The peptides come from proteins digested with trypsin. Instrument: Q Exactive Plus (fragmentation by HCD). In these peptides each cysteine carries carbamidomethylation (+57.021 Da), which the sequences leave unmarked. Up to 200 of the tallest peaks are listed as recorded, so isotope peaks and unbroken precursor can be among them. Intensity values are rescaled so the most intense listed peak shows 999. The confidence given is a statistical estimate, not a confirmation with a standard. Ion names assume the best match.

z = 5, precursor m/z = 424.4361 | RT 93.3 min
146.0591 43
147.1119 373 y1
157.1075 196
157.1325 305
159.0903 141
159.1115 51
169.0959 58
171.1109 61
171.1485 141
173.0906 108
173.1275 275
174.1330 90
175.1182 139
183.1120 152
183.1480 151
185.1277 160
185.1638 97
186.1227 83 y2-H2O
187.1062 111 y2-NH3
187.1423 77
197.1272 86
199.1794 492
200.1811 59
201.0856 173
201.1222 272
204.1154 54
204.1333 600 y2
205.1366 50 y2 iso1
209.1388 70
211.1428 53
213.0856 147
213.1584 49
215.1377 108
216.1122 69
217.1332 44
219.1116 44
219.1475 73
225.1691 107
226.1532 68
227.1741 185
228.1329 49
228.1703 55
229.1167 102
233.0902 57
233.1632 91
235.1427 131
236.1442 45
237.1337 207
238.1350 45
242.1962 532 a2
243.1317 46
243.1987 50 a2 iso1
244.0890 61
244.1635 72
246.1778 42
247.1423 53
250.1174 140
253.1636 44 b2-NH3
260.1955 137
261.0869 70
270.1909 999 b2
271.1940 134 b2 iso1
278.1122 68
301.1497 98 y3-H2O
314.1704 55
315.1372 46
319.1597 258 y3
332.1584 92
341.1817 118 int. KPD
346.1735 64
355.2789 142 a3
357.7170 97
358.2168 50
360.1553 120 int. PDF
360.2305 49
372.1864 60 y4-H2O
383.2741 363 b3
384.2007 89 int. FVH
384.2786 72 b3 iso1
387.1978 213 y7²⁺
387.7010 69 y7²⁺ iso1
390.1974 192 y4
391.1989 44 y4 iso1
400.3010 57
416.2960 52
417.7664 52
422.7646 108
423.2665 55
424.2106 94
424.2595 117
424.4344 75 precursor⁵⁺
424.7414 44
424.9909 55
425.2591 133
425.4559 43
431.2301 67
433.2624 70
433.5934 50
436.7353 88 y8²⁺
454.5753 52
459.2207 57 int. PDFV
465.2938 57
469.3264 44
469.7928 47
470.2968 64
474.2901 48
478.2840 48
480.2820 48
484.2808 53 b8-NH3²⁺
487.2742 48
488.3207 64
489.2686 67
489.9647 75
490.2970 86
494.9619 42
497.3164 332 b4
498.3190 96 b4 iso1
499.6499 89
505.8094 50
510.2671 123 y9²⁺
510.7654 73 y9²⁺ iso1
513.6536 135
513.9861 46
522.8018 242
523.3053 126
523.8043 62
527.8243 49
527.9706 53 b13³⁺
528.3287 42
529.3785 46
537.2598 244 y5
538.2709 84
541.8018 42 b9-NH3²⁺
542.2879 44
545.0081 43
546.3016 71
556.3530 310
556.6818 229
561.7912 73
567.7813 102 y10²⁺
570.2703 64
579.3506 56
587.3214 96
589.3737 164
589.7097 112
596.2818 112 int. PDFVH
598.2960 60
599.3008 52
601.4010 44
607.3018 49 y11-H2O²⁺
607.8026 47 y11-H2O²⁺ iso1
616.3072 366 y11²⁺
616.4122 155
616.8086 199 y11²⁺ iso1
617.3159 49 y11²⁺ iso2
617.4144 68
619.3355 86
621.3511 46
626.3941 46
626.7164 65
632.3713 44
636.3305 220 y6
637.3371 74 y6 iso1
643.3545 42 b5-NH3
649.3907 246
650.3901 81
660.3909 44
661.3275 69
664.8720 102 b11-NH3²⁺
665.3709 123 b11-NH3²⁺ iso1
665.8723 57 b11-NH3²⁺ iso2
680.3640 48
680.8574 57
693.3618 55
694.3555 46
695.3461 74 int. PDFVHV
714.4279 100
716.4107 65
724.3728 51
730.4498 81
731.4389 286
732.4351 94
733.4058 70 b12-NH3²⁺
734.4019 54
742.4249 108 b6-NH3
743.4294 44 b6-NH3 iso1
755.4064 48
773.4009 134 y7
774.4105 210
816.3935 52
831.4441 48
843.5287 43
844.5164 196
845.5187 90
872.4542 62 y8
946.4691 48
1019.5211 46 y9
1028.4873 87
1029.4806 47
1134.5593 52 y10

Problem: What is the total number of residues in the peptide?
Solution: Peptide length = 18 residues.

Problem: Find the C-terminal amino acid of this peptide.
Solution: Lysine (K).

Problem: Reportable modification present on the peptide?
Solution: No reportable modification.

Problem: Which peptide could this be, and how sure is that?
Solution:
1) RILNYVKPDFVHVFADGK: confident

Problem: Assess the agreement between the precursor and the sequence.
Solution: m/z (calc) = 424.4357; error = +0.9 ppm.